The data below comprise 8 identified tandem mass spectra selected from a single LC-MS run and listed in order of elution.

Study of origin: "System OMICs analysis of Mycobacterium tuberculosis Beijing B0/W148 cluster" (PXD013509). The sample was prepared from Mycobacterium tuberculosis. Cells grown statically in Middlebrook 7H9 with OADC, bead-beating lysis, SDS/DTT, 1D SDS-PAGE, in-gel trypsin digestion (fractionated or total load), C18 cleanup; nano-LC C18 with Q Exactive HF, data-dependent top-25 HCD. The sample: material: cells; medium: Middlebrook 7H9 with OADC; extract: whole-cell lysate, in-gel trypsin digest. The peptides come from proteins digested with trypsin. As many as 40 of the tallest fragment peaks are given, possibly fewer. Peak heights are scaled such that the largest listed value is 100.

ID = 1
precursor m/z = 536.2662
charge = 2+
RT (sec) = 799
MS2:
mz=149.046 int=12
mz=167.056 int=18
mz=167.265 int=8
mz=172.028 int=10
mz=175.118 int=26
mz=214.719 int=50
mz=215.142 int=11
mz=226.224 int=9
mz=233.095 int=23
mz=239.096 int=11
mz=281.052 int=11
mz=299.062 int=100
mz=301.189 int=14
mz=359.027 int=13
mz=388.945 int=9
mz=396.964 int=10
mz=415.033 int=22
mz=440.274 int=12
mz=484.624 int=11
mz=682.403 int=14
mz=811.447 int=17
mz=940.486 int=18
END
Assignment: MEEELHKR (prob. 99%)
Bond coverage: 5 of 7; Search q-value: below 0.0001; Order not fixed by the main ion series: E4-L5, H6-K7
Labelled peaks: 175.118 [y1]; 233.095 [a2]; 440.274 [y3]; 682.403 [y5]; 811.447 [y6]; 940.486 [y7]

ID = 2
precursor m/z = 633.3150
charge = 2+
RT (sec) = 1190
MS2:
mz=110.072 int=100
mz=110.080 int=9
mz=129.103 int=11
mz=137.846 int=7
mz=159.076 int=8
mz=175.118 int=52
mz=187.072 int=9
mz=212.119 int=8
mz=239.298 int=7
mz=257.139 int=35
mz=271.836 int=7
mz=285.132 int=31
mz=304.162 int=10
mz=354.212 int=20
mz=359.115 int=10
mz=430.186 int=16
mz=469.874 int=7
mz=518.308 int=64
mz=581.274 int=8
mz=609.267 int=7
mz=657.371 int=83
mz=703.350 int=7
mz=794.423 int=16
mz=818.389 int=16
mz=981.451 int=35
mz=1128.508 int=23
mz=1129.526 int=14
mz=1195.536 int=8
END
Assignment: DADGLHPTNLGR (prob. 90%)
Bond coverage: 5 of 11; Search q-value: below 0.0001; Order not fixed by the main ion series: D1-A2, D3-G4, P7-G11
Labelled peaks: 110.072 [imm. H]; 159.076 [a2]; 175.118 [y1]; 187.072 [b2]; 359.115 [b4]; 609.267 [b6]; 657.371 [y6]; 794.423 [y7]

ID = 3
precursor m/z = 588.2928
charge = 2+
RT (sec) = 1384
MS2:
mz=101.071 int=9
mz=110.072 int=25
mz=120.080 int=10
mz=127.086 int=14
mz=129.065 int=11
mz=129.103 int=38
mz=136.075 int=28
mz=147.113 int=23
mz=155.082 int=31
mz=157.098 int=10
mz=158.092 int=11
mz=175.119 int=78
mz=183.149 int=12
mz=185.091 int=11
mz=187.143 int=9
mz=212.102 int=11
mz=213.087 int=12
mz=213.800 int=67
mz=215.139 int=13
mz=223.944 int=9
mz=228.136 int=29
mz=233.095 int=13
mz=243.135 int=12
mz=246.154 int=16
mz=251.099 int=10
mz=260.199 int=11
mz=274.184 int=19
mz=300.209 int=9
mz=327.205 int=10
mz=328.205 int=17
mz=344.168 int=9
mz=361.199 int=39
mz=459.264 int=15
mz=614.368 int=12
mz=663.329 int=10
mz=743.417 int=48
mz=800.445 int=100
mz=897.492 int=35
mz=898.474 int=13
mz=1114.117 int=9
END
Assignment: YDPGGGGINVAR (prob. 99%)
Bond coverage: 6 of 11; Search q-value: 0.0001; Order not fixed by the main ion series: Y1-D2, G5-I8, N9-V10
Labelled peaks: 136.075 [imm. Y]; 158.092 [y1-NH3]; 175.119 [y1]; 212.102 [internal-PGG]; 228.136 [internal-GGI]; 246.154 [y2]; 251.099 [a2]; 327.205 [internal-INV]; 459.264 [y4]; 743.417 [y8]; 800.445 [y9]; 897.492 [y10]

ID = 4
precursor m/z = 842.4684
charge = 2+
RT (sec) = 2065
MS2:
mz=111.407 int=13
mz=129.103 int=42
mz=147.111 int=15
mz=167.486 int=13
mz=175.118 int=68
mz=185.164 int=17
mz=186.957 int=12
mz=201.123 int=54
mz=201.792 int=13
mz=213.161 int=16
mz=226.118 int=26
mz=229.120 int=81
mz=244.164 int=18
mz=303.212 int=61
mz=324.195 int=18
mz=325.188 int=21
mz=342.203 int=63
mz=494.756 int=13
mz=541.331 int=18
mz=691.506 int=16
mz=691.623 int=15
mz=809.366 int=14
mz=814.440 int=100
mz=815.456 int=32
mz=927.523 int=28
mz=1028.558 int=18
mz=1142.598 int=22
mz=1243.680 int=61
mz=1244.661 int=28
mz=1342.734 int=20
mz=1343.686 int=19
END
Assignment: EVIVTNTLPIGEDKR (prob. 99%)
Bond coverage: 9 of 14; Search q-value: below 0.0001; Order not fixed by the main ion series: E1-V2, P9-D13
Labelled peaks: 175.118 [y1]; 185.164 [internal-VI-CO]; 201.123 [a2]; 213.161 [internal-VI]; 229.120 [b2]; 303.212 [y2]; 324.195 [b3-H2O]; 342.203 [b3]; 814.440 [y7]; 927.523 [y8]; 1028.558 [y9]; 1142.598 [y10]; 1243.680 [y11]; 1342.734 [y12]

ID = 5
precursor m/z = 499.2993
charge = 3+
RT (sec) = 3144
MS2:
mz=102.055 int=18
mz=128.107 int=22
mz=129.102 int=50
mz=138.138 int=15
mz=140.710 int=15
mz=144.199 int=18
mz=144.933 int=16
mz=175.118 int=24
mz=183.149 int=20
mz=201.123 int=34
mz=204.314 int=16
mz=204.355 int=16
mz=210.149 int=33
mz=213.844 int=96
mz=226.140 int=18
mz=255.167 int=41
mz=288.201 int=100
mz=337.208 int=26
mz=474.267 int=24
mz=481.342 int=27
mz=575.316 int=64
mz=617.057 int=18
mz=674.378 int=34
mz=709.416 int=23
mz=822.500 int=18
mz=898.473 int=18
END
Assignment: AKPLGIEIVTADLR (prob. 90%)
Bond coverage: 6 of 13; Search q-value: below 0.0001; Order not fixed by the main ion series: A1-E7, A11-D12
Labelled peaks: 102.055 [imm. E]; 175.118 [y1]; 288.201 [y2]; 474.267 [y4]; 575.316 [y5]; 674.378 [y6]; 709.416 [b7]; 822.500 [b8]

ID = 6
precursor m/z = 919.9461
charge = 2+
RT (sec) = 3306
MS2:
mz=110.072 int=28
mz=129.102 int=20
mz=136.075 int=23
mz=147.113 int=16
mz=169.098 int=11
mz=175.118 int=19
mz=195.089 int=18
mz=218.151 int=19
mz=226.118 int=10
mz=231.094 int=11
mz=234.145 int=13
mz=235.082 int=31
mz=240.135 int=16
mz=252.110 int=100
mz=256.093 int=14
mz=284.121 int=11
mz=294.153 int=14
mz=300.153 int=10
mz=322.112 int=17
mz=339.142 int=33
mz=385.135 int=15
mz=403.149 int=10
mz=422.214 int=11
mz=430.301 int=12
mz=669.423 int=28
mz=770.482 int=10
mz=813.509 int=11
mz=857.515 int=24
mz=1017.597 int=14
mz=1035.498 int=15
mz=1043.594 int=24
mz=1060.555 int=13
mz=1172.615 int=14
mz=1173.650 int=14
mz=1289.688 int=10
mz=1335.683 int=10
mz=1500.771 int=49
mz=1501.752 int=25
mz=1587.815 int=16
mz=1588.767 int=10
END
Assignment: NHSPDDIEATIQEITR (prob. 90%)
Bond coverage: 5 of 15; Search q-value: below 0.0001; Order not fixed by the main ion series: N1-H2, P4-D6, E8-T15
Labelled peaks: 110.072 [imm. H]; 175.118 [y1]; 235.082 [b2-NH3]; 252.110 [b2]; 322.112 [b3-NH3]; 339.142 [b3]; 1060.555 [y9]; 1173.650 [y10]; 1500.771 [y13]; 1587.815 [y14]

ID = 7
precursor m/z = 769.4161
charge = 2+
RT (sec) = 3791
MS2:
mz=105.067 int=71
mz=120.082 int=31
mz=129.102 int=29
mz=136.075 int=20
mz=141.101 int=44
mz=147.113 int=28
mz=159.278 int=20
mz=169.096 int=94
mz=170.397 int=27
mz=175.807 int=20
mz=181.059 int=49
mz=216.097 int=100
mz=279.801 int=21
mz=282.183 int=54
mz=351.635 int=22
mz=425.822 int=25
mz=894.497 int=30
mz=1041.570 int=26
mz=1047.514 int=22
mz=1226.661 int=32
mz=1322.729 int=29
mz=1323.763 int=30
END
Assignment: SQPALFTVEYALAK (prob. 90%)
Bond coverage: 4 of 13; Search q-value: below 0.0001; Order not fixed by the main ion series: S1-Q2, P3-L5, T7-A13
Labelled peaks: 120.082 [imm. F]; 129.102 [y1-H2O]; 136.075 [imm. Y]; 147.113 [y1]; 216.097 [b2]; 282.183 [internal-PAL]; 894.497 [y8]; 1041.570 [y9]; 1322.729 [y12]

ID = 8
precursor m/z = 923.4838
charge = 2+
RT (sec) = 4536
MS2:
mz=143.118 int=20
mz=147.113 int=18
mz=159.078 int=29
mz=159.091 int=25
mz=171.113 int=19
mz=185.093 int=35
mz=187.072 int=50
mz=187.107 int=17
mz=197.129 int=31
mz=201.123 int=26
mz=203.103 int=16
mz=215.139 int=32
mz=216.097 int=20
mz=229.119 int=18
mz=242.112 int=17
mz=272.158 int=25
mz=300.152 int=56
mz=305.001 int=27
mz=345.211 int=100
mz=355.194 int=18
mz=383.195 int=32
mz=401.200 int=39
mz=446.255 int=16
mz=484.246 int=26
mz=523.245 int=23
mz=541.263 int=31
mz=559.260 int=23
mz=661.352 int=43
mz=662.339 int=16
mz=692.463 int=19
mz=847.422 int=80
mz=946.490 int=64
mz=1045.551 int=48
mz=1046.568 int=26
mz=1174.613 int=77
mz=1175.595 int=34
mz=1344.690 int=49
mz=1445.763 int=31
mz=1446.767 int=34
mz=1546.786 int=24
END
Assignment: DAITTGIEVVWTNTPTK (prob. 99%)
Bond coverage: 13 of 16; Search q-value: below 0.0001; Order not fixed by the main ion series: D1-A2, T12-N13, P15-T16
Labelled peaks: 143.118 [internal-GI-CO]; 147.113 [y1]; 159.078 [a2]; 159.091 [imm. W]; 171.113 [internal-GI]; 187.072 [b2]; 215.139 [internal-IT]; 216.097 [internal-TN]; 272.158 [a3]; 300.152 [b3]; 345.211 [y3]; 383.195 [b4-H2O]; 401.200 [b4]; 446.255 [y4]; 484.246 [b5-H2O]; 541.263 [b6-H2O]; 559.260 [b6]; 661.352 [y6]; 847.422 [y7]; 946.490 [y8]; 1045.551 [y9]; 1174.613 [y10]; 1344.690 [y12]; 1445.763 [y13]; 1446.767 [y13 iso1]; 1546.786 [y14]